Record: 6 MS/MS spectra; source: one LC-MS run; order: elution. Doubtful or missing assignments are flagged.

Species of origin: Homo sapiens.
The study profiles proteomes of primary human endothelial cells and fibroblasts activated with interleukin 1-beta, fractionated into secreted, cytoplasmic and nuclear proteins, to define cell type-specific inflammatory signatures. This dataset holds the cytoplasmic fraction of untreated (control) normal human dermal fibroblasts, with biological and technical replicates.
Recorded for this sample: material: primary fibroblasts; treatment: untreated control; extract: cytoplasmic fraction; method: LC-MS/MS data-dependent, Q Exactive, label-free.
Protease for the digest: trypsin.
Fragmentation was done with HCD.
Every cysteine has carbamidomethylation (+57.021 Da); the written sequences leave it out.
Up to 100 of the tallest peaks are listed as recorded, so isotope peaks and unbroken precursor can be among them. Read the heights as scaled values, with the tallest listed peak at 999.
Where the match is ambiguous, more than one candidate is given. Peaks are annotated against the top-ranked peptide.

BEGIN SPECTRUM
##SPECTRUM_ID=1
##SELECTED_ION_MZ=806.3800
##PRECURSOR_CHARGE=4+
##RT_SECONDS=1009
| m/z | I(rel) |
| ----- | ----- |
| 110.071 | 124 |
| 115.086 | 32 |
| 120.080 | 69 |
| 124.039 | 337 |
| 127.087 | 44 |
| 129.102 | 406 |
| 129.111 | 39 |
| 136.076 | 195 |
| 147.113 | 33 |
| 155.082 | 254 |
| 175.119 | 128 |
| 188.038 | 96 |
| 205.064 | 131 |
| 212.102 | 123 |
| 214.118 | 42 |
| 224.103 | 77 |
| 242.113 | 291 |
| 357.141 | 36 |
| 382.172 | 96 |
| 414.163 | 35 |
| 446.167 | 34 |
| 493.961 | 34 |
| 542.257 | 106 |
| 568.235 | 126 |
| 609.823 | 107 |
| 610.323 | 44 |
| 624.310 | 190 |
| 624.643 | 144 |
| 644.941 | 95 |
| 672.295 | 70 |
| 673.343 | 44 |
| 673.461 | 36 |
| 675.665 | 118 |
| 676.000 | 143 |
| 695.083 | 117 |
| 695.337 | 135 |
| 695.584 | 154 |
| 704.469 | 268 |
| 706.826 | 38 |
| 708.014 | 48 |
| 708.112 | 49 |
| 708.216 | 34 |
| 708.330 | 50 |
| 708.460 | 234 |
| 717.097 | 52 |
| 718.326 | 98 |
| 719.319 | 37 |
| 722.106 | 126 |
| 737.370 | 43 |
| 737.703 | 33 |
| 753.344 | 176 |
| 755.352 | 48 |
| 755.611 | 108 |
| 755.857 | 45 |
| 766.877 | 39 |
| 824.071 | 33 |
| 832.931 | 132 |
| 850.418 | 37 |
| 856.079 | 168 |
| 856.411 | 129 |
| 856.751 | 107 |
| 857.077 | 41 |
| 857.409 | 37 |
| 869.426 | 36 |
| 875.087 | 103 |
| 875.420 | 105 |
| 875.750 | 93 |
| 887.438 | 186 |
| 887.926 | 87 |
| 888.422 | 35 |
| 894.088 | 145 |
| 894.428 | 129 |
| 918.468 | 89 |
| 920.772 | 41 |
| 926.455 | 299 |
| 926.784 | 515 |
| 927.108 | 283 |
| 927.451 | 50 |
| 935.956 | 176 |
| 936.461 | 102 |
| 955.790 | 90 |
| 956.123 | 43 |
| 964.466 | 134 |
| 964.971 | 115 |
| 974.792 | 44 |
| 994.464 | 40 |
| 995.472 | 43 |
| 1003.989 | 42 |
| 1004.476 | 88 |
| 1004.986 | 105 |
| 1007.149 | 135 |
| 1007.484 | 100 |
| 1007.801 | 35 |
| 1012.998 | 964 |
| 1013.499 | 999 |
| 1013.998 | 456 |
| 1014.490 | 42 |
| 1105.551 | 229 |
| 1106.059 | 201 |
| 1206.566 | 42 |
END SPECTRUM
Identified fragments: {"175.119": "y1", "918.468": "y10", "609.823": "y13 2+", "766.877": "y16 2+", "887.438": "y19 2+", "935.956": "y20 2+", "624.310": "y20 3+", "964.466": "y21 2+", "1012.998": "y22 2+", "675.665": "y22 3+", "1105.551": "y24 2+", "737.370": "y24 3+", "1206.566": "y26 2+", "856.079": "y28 3+", "875.087": "y29 3+", "894.088": "y30 3+", "926.455": "y31 3+", "205.064": "b2", "446.167": "b5", "1003.989": "y22-H2O 2+", "1004.476": "y22-NH3 2+", "382.172": "b5-CH4SO", "212.102": "int. PGG", "224.103": "int. PGS-H2O", "242.113": "int. PGS", "357.141": "int. PGSD", "414.163": "int. PGSDG", "542.257": "int. PGSDGK", "129.111": "immonium R", "610.323": "y13 2+ 13C", "624.643": "y20 3+ 13C", "676.000": "y22 3+ 13C", "737.703": "y24 3+ 13C", "856.411": "y28 3+ 13C", "856.751": "y28 3+ 13C2", "875.420": "y29 3+ 13C", "875.750": "y29 3+ 13C2", "894.428": "y30 3+ 13C", "926.784": "y31 3+ 13C", "936.461": "y20 2+ 13C", "964.971": "y21 2+ 13C", "1004.986": "y22-NH3 2+ 13C", "1013.499": "y22 2+ 13C", "1013.998": "y22 2+ 13C2", "1106.059": "y24 2+ 13C"}
Best hit: GM[+15.9949]PGSPGGPGSDGKPGPPGSQGESGRPGPPGPSGPR
Reliability: 90%
Modifications: oxidation on M2
Formula: C133H208N44O48S
Bond coverage: 15 of 35
Protein match: Collagen alpha-1(III) chain (COL3A1, P02461)
Position in protein: 537-572
Measured neutral mass: 3221.491 Da

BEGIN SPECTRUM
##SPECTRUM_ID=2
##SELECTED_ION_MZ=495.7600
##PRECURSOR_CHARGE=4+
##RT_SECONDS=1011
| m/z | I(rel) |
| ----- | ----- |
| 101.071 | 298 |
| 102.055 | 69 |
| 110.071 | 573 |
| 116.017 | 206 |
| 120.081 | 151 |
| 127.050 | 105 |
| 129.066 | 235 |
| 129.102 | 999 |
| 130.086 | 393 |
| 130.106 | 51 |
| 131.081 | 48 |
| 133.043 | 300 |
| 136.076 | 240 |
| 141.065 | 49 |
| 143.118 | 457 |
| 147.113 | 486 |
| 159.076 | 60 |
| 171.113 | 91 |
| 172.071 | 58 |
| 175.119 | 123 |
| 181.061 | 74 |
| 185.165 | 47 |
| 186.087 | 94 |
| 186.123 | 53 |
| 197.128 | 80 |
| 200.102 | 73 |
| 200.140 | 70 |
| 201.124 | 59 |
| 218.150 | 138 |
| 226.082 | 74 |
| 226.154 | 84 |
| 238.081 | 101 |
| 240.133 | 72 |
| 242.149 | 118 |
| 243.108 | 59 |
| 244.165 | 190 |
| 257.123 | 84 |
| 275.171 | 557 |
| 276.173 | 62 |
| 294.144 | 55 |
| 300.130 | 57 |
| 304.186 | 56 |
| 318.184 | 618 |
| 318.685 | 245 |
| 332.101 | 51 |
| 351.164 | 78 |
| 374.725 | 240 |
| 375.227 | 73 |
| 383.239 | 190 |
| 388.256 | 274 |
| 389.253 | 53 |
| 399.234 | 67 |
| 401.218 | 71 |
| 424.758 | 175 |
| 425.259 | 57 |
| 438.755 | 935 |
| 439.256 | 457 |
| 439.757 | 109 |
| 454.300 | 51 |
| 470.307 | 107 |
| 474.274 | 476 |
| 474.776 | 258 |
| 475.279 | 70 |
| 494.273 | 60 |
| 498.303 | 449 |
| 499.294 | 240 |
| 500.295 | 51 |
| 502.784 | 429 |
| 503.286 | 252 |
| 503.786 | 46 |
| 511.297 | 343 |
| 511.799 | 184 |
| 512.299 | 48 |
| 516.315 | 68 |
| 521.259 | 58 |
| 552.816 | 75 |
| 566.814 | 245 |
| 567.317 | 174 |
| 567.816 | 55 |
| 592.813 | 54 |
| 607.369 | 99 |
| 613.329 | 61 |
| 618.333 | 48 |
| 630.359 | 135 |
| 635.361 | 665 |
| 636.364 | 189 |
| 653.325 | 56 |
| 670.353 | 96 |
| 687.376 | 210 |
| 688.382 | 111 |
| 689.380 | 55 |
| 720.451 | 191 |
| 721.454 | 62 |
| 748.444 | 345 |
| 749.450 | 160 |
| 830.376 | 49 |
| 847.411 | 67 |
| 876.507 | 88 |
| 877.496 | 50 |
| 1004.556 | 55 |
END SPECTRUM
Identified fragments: {"147.113": "y1", "218.150": "y2", "275.171": "y3", "388.256": "y4", "516.315": "y5", "630.359": "y6", "687.376": "y7", "847.411": "y8", "399.234": "b3", "498.303": "b4", "635.361": "b5", "318.184": "b5 2+", "748.444": "b6", "374.725": "b6 2+", "876.507": "b7", "438.755": "b7 2+", "474.274": "b8 2+", "1004.556": "b9", "502.784": "b9 2+", "566.814": "b10 2+", "129.102": "y1-H2O", "130.086": "y1-NH3", "200.140": "y2-H2O", "201.124": "y2-NH3", "613.329": "y6-NH3", "670.353": "y7-NH3", "830.376": "y8-NH3", "618.333": "b5-NH3", "470.307": "a4", "607.369": "a5", "720.451": "a6", "129.066": "int. AG", "143.118": "int. IG-CO", "171.113": "int. IG", "172.071": "int. GN", "186.087": "int. GQ", "200.102": "int. QA", "242.149": "int. LQ", "243.108": "int. NQ", "257.123": "int. QAG", "300.130": "int. GNQ", "332.101": "int. CGN", "101.071": "immonium Q", "102.055": "immonium E", "110.071": "immonium H", "133.043": "immonium C(cam)", "130.106": "y1-H2O 13C", "276.173": "y3 13C", "318.685": "b5 2+ 13C", "375.227": "b6 2+ 13C", "439.256": "b7 2+ 13C", "439.757": "b7 2+ 13C2", "474.776": "b8 2+ 13C", "475.279": "b8 2+ 13C2", "503.286": "b9 2+ 13C", "503.786": "b9 2+ 13C2", "567.317": "b10 2+ 13C", "567.816": "b10 2+ 13C2", "636.364": "b5 13C", "688.382": "y7 13C", "689.380": "y7 13C2", "721.454": "a6 13C", "749.450": "b6 13C"}
Best hit: REIVHLQAGQCGNQIGAK as its M+1 isotope
Reliability: 90%
Modifications: only the fixed ones
Formula: C82H139N29O26S
Bond coverage: 15 of 17
Measured neutral mass: 1979.011 Da (M+1 peak)

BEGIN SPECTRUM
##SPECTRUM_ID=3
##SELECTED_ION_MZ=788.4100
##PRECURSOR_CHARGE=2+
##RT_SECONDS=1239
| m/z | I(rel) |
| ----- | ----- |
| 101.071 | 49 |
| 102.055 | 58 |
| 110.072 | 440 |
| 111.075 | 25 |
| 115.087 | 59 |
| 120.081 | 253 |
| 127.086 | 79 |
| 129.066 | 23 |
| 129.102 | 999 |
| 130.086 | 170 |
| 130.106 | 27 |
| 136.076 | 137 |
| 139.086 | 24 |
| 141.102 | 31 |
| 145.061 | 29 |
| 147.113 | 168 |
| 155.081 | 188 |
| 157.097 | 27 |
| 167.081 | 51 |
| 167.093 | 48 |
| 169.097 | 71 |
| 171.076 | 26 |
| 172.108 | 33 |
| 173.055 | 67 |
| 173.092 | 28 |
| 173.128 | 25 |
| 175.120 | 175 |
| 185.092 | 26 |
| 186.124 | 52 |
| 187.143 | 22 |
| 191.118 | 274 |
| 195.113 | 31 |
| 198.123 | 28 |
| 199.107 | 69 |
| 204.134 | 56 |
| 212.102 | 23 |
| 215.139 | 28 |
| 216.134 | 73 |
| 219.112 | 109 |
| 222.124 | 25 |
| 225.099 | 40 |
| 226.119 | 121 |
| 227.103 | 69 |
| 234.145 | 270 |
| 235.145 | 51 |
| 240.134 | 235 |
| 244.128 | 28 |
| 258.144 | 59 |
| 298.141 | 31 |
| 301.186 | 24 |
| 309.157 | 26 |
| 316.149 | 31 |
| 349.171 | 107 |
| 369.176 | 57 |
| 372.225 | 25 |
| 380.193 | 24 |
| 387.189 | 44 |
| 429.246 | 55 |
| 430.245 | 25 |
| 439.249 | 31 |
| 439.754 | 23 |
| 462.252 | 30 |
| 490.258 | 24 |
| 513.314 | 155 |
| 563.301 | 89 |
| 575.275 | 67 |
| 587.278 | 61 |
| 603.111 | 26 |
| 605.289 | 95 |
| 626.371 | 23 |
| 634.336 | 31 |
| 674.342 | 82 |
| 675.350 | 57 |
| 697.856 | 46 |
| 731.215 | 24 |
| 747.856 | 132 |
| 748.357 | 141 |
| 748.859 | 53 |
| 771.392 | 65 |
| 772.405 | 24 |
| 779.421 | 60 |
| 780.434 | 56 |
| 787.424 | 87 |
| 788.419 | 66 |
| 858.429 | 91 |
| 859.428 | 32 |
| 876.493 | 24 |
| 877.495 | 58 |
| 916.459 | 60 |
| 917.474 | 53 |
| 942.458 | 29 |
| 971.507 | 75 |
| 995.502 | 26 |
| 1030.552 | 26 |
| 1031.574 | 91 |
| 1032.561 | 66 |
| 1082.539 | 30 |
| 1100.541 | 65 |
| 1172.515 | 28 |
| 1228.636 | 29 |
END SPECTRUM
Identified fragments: {"147.113": "y1", "234.145": "y2", "349.171": "y3", "462.252": "y4", "563.301": "y5", "634.336": "y6", "771.392": "y7", "858.429": "y8", "971.507": "y9", "1100.541": "y10", "1228.636": "y11", "219.112": "b2", "605.289": "b5", "942.458": "b8", "129.102": "y1-H2O", "130.086": "y1-NH3", "216.134": "y2-H2O", "1082.539": "y10-H2O", "587.278": "b5-H2O", "995.502": "b9-H2O", "191.118": "a2", "316.149": "int. IDS", "102.055": "immonium E", "110.072": "immonium H", "120.081": "immonium F", "111.075": "immonium H 13C", "130.106": "y1-H2O 13C", "859.428": "y8 13C"}
Best hit: AFEKELSHATIDSK
Reliability: 90%
Modifications: none
Formula: C69H110N18O24
Bond coverage: 12 of 13
Protein match: Phospholipase A-2-activating protein (PLAA, Q9Y263)
Position in protein: 312-325
Measured neutral mass: 1574.805 Da

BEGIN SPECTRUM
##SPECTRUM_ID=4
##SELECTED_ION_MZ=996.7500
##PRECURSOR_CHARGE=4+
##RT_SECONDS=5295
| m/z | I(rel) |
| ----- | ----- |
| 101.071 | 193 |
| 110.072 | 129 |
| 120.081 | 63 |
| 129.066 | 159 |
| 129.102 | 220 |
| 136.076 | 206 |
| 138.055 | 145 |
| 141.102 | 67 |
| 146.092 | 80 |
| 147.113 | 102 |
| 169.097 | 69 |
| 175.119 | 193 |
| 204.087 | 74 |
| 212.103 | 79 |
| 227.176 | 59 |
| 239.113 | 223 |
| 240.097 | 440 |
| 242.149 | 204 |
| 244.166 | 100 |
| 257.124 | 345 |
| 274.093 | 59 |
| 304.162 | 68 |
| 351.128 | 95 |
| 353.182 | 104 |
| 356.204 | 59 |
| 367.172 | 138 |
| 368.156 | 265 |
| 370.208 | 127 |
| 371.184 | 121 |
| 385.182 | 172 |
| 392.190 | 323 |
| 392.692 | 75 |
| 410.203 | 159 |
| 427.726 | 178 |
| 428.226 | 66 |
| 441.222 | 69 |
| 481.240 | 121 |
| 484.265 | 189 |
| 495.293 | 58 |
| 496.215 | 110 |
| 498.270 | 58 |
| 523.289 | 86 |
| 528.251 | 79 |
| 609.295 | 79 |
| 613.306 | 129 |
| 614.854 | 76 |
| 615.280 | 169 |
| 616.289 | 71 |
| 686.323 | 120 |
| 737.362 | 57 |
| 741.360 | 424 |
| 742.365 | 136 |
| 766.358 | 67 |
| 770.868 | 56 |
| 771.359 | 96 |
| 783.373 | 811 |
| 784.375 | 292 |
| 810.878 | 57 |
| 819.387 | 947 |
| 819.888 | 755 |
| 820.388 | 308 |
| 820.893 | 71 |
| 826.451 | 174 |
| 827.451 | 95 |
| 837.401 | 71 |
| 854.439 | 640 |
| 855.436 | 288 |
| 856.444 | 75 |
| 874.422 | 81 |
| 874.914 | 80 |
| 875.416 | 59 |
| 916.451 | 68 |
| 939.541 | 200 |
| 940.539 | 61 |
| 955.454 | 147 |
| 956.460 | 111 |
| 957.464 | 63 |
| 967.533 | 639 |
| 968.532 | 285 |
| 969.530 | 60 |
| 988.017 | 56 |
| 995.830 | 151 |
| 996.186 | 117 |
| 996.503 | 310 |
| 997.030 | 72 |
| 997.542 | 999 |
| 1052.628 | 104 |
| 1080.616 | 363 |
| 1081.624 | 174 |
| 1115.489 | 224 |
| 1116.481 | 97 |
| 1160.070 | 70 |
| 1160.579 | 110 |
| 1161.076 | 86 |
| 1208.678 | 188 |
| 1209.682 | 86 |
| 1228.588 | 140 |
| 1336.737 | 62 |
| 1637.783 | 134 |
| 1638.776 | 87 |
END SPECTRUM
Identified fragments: {"175.119": "y1", "304.162": "y2", "441.222": "y3", "528.251": "y4", "615.280": "y5", "686.323": "y6", "783.373": "y7", "392.190": "y7 2+", "955.454": "y9", "1115.489": "y10", "1228.588": "y11", "410.203": "y11 3+", "770.868": "y14 2+", "1637.783": "y15", "819.387": "y15 2+", "356.204": "b3", "484.265": "b4", "613.306": "b5", "741.360": "b6", "371.184": "b6 2+", "854.439": "b7", "427.726": "b7 2+", "967.533": "b8", "1080.616": "b9", "1208.678": "b10", "766.358": "y7-NH3", "837.401": "y8-NH3", "810.878": "y15-NH3 2+", "874.422": "y16-H2O 2+", "826.451": "a7", "939.541": "a8", "1052.628": "a9", "141.102": "int. AP-CO", "169.097": "int. AP", "227.176": "int. LL", "242.149": "int. QL", "257.124": "int. QQ", "370.208": "int. QLQ", "385.182": "int. QQQ", "498.270": "int. QLQQ", "523.289": "int. PPSQL", "101.071": "immonium Q", "110.072": "immonium H", "392.692": "y7 2+ 13C", "428.226": "b7 2+ 13C", "742.365": "b6 13C", "784.375": "y7 13C", "819.888": "y15 2+ 13C", "820.388": "y15 2+ 13C2", "820.893": "y15 2+ 13C3", "827.451": "a7 13C", "855.436": "b7 13C", "856.444": "b7 13C2", "940.539": "a8 13C", "956.460": "y9 13C", "957.464": "y9 13C2", "968.532": "b8 13C", "969.530": "b8 13C2", "1081.624": "b9 13C", "1209.682": "b10 13C", "1638.776": "y15 13C"}
Best hit: RAQQEQLLLQKQLQQQQQQPPSQLCTAPASSHER as its M+1 isotope
Reliability: 15%
Close rivals: RAQQEQLLLQKQLQ[+0.9840]QQQQQPPSQLCTAPASSHER, probability 10%; RAQQEQLLLQKQ[+0.9840]LQQQQQQPPSQLCTAPASSHER, probability 10%; RAQQEQLLLQKQLQQ[+0.9840]QQQQPPSQLCTAPASSHER, probability 10%
Measured neutral mass: 3982.971 Da (M+1 peak)

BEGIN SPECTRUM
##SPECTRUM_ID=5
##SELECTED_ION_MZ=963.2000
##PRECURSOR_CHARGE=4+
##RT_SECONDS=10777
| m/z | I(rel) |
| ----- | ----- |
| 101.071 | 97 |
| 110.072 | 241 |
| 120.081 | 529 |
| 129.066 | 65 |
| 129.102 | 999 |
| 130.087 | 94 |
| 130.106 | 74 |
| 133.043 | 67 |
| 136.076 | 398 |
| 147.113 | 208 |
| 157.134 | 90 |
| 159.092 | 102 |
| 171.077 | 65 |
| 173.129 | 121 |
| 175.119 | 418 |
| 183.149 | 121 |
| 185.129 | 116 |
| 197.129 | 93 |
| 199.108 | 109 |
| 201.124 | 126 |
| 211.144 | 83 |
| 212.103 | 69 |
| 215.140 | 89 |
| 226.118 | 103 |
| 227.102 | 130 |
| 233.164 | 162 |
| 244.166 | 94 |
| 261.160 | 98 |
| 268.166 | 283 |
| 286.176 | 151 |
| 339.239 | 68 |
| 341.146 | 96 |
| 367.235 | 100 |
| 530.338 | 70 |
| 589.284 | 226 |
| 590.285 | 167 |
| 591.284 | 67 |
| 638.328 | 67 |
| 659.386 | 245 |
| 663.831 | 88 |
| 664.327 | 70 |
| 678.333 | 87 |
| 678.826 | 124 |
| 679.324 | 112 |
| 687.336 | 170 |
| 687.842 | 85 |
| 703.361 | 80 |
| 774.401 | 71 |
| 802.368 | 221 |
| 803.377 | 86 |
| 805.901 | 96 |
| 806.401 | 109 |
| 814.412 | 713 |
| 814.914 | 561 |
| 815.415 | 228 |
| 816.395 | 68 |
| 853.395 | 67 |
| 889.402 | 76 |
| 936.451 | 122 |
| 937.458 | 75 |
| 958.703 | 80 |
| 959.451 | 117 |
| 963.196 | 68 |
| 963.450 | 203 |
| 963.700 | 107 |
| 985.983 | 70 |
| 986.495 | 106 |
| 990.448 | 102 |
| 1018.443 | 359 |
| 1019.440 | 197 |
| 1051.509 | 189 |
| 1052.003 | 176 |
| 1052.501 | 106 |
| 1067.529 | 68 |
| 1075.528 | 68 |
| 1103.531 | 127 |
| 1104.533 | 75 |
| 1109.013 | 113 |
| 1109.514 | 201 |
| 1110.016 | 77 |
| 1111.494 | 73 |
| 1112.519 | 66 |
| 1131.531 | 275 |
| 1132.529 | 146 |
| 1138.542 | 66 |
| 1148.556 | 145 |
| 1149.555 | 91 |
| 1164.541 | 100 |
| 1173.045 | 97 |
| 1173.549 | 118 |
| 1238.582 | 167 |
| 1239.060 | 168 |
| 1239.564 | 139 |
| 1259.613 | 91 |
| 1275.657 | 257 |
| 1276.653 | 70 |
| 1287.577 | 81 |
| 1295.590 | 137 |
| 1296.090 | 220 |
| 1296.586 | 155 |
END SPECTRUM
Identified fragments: {"175.119": "y1", "530.338": "y4", "659.386": "y5", "774.401": "y6", "814.412": "y12 2+", "936.451": "y14 2+", "985.983": "y15 2+", "1051.509": "y16 2+", "1109.013": "y17 2+", "1173.045": "y18 2+", "1238.582": "y19 2+", "1295.590": "y20 2+", "687.336": "b6", "802.368": "b7", "889.402": "b8", "1018.443": "b9", "1131.531": "b10", "1259.613": "b11", "1111.494": "b19 2+", "805.901": "y12-NH3 2+", "1164.541": "y18-NH3 2+", "678.333": "b12-H2O 2+", "678.826": "b12-NH3 2+", "990.448": "a9", "1103.531": "a10", "958.703": "precursor-NH3 4+", "101.071": "immonium Q", "136.076": "immonium Y", "679.324": "b12-NH3 2+ 13C", "803.377": "b7 13C", "806.401": "y12-NH3 2+ 13C", "814.914": "y12 2+ 13C", "815.415": "y12 2+ 13C2", "1019.440": "b9 13C", "1052.003": "y16 2+ 13C", "1052.501": "y16 2+ 13C2", "1104.533": "a10 13C", "1109.514": "y17 2+ 13C", "1110.016": "y17 2+ 13C2", "1132.529": "b10 13C", "1173.549": "y18 2+ 13C", "1296.090": "y20 2+ 13C", "1296.586": "y20 2+ 13C2"}
Best hit: SDQSRLDSELKNMQDMVEDYRNKYEDEINKR as its M+1 isotope
Reliability: 90%
Modifications: none
Formula: C158H254N48O60S2
Bond coverage: 17 of 30
Protein match: Keratin, type II cytoskeletal 1 (KRT1, P04264)
Position in protein: 247-277
Measured neutral mass: 3848.771 Da (M+1 peak)

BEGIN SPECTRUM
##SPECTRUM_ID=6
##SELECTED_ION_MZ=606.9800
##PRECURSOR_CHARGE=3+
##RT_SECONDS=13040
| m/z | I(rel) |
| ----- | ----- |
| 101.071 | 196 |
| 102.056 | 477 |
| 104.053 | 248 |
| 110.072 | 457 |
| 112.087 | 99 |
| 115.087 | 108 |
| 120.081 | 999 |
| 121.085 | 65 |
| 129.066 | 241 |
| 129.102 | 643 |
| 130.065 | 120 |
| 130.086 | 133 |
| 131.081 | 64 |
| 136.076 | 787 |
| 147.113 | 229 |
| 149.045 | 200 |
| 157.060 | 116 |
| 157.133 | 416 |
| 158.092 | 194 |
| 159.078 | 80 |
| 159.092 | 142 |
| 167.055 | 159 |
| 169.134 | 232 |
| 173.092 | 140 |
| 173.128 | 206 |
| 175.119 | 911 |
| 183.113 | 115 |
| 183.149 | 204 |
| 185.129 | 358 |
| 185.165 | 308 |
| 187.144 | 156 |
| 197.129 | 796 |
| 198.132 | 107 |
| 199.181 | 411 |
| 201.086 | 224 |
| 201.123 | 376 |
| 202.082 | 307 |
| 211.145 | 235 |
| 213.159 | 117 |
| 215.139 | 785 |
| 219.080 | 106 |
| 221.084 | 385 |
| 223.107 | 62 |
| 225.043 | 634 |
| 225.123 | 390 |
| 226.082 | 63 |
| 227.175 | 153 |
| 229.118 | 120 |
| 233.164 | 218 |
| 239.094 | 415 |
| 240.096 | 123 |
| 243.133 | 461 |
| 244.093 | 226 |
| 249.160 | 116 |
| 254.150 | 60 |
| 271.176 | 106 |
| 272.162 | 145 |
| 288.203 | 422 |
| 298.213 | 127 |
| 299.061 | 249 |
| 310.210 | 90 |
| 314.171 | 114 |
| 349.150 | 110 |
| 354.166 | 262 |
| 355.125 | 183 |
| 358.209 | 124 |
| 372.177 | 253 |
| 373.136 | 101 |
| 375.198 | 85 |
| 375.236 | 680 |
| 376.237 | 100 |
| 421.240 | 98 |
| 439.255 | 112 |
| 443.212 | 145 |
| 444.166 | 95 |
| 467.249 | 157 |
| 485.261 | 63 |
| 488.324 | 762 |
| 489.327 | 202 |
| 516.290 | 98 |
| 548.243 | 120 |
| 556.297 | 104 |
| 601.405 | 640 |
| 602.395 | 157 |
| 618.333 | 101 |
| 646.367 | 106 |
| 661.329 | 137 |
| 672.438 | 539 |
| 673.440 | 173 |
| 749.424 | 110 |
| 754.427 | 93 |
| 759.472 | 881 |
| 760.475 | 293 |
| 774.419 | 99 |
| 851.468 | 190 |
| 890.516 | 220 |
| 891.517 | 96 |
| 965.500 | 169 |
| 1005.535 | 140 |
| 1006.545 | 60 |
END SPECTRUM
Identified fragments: {"175.119": "y1", "288.203": "y2", "375.236": "y3", "488.324": "y4", "601.405": "y5", "672.438": "y6", "759.472": "y7", "890.516": "y8", "1005.535": "y9", "243.133": "b2", "372.177": "b3", "485.261": "b4", "556.297": "b5", "158.092": "y1-NH3", "271.176": "y2-NH3", "358.209": "y3-NH3", "225.123": "b2-H2O", "354.166": "b3-H2O", "467.249": "b4-H2O", "102.056": "a1", "215.139": "a2", "254.150": "int. SAL-H2O", "272.162": "int. SAL", "298.213": "int. ALI", "314.171": "int. EIA", "355.125": "int. EQD-H2O", "373.136": "int. EQD", "443.212": "int. EIAE", "101.071": "immonium Q", "104.053": "immonium M", "112.087": "immonium R-NH3", "376.237": "y3 13C", "489.327": "y4 13C", "673.440": "y6 13C", "760.475": "y7 13C", "891.517": "y8 13C", "1006.545": "y9 13C"}
Best hit: EIEIAEQDMSALISLR as its M+1 isotope
Reliability: 75%
Close rivals: EIEIAEQ[+0.9840]DMSALISLR, probability 15%
A deamidated peptide is hard to tell from a heavier isotope of the unmodified one.
Protein match: S-adenosylhomocysteine hydrolase-like protein 1 (AHCYL1, O43865)
Position in protein: 119-134
Measured neutral mass: 1817.918 Da (M+1 peak)